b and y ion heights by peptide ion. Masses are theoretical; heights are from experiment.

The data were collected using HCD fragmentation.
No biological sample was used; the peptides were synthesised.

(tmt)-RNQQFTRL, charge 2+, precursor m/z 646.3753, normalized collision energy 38
288.2030 [87] y2
378.7193 [87] b4^2
386.2713 [304] b1
389.2507 [87] y3
452.2535 [130] b5^2
500.3142 [130] b2
502.7774 [217] b6^2
536.3191 [130] y4
580.8279 [999] b7^2
628.3728 [130] b3
664.3777 [87] y5
756.4314 [87] b4
792.4363 [130] y6
903.4998 [130] b5
906.4792 [391] y7
1004.5475 [217] b6

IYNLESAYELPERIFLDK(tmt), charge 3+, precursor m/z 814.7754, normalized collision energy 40
277.1547 [340] b2
376.2757 [999] y1
391.1976 [330] b3
491.3027 [140] y2
510.8238 [120] y6^2
604.3867 [140] y3
623.8715 [260] y8^2
680.4135 [300] y9^2
744.9348 [90] y10^2
751.4551 [160] y4
826.4665 [100] y11^2
861.9850 [80] y12^2
864.5392 [100] y5
905.5010 [240] y13^2
970.0223 [200] y14^2
1026.5643 [100] y15^2
1246.7357 [100] y8

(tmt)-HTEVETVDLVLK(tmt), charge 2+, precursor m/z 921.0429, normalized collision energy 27
367.2291 [859] b1
376.2757 [889] y1
468.2768 [280] b2
489.3598 [999] y2
570.7903 [470] b8^2
588.4282 [350] y3
597.3194 [659] b3
696.3878 [769] b4
701.5123 [729] y4
825.4304 [450] b5
1016.6553 [390] y7
1025.5465 [320] b7
1140.5735 [829] b8
1145.6979 [330] y8
1244.7664 [539] y9
1253.6575 [340] b9
1352.7260 [609] b10
1474.8566 [440] y11

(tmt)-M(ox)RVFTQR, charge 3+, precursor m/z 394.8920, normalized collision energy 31
175.1190 [860] y1
202.6162 [42] y3^2
267.1570 [139] b2^2
276.1505 [69] y4^2
303.1775 [250] y2
377.2056 [28] b1
390.2254 [305] b4^2
403.7352 [458] y6^2
404.2252 [999] y3
440.7492 [69] b5^2
504.7785 [83] b6^2
650.3621 [389] y5
806.4631 [28] y6

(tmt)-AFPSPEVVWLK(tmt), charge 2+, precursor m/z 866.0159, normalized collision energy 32
301.2073 [659] b1
376.2757 [390] y1
448.2757 [999] b2
489.3598 [240] y2
545.3285 [40] b3
550.3393 [30] y7^2
632.3605 [180] b4
642.3817 [20] y9^2
675.4391 [340] y3
715.9159 [70] y10^2
774.5075 [140] y4
858.4559 [80] b6
873.5759 [60] y5
957.5243 [100] b7
1002.6185 [10] y6
1056.5928 [110] b8
1099.6713 [110] y7
1186.7034 [40] y8
1242.6720 [50] b9
1283.7561 [280] y9
1355.7561 [40] b10
1430.8245 [60] y10

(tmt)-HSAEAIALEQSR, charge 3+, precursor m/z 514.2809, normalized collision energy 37
175.1190 [100] y1
184.1182 [30] b1^2
227.6342 [140] b2^2
262.1510 [60] y2
263.1528 [200] b3^2
316.6718 [20] y5^2
327.6741 [649] b4^2
363.1926 [809] b5^2
367.2291 [180] b1
390.2096 [230] y3
419.7346 [50] b6^2
454.2611 [150] b2
455.2532 [50] b7^2
519.2521 [440] y4
525.2983 [180] b3
632.3362 [559] y5
654.3409 [490] b4
703.3734 [999] y6
725.3780 [809] b5
816.4574 [180] y7
838.4620 [90] b6
887.4945 [90] y8
909.4991 [70] b7
1016.5371 [30] y9

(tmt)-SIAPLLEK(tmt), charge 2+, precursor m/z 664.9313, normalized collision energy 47
317.2022 [999] b1
376.2757 [370] y1
430.2863 [519] b2
501.3234 [420] b3
505.3183 [190] y2
598.3762 [50] b4
618.4024 [150] y3
711.4603 [90] b5
731.4865 [40] y4
824.5443 [20] b6
828.5392 [160] y5
899.5764 [40] y6

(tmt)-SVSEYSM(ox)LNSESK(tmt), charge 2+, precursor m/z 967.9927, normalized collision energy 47
317.2022 [999] b1
376.2757 [320] y1
416.2707 [430] b2
463.3078 [360] y2
503.3027 [420] b3
592.3503 [120] y3
632.3453 [569] b4
679.3824 [90] y4
793.4253 [70] y5
795.4086 [190] b5
882.4406 [160] b6
906.5094 [40] y6

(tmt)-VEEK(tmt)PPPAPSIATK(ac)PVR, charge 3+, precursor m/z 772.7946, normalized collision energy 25
175.1190 [120] y1
329.2386 [60] b1
458.2812 [40] b2
472.7945 [679] b4^2
505.8033 [100] y9^2
521.3209 [400] b5^2
569.8472 [110] b6^2
587.3238 [120] b3
618.3737 [50] b7^2
638.3746 [210] y12^2
642.3933 [60] y5
653.8922 [999] b8^2
686.9010 [529] y13^2
713.4304 [70] y6
802.4766 [70] b11^2
837.9952 [120] b12^2
865.5300 [190] y14^2
888.5190 [90] b13^2
930.0512 [60] y15^2
944.5817 [280] b4
994.5725 [160] y16^2
1010.5993 [470] y9
1071.6323 [70] b16^2
1081.6365 [330] y10
1178.6892 [140] y11
1275.7419 [130] y12
1372.7947 [220] y13

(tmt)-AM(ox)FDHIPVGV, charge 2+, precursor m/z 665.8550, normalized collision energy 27
274.1761 [30] y3
371.2289 [999] y4
424.2021 [250] b5^2
480.7442 [260] b6^2
484.3130 [40] y5
529.2706 [90] b7^2
578.8047 [220] b8^2
607.3155 [70] b9^2
710.3381 [50] b4
847.3970 [210] b5
960.4811 [639] b6

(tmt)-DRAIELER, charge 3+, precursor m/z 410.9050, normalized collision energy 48
175.1190 [999] y1
251.1528 [400] b2^2
286.6713 [130] b3^2
304.1616 [140] y2
343.2133 [90] b4^2
345.1971 [310] b1
407.7346 [190] b5^2
417.2456 [210] y3
443.7589 [30] y7^2
501.2982 [30] b2
546.2882 [180] y4
572.3354 [20] b3
659.3723 [80] y5
685.4194 [10] b4
730.4094 [70] y6
814.4620 [10] b5

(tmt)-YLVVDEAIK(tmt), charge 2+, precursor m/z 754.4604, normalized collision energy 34
376.2757 [769] y1
393.2336 [999] b1
489.3598 [300] y2
506.3176 [979] b2
560.3969 [340] y3
605.3860 [749] b3
689.4395 [460] y4
704.4544 [270] b4
804.4664 [350] y5
819.4814 [609] b5
903.5349 [390] y6
948.5240 [390] b6
1002.6033 [250] y7
1019.5611 [320] b7
1115.6874 [210] y8
1132.6451 [110] b8

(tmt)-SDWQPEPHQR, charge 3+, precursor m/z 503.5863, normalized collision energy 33
175.1190 [60] y1
220.6219 [40] y3^2
269.1483 [300] y4^2
303.1775 [70] y2
317.2022 [20] b1
382.1959 [200] y6^2
432.2292 [509] b2
440.2365 [80] y3
537.2892 [999] y4
618.3085 [370] b3
666.3318 [60] y5
746.3671 [390] b4
763.3846 [619] y6
972.4624 [30] b6

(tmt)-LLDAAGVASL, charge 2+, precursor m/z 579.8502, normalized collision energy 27
132.1019 [100] y1
219.1339 [500] y2
290.1711 [140] y3
446.2609 [20] y5
456.3383 [10] b2
642.4024 [70] b4
713.4395 [150] b5
770.4610 [999] b6
869.5294 [559] b7
940.5665 [370] b8
1027.5985 [40] b9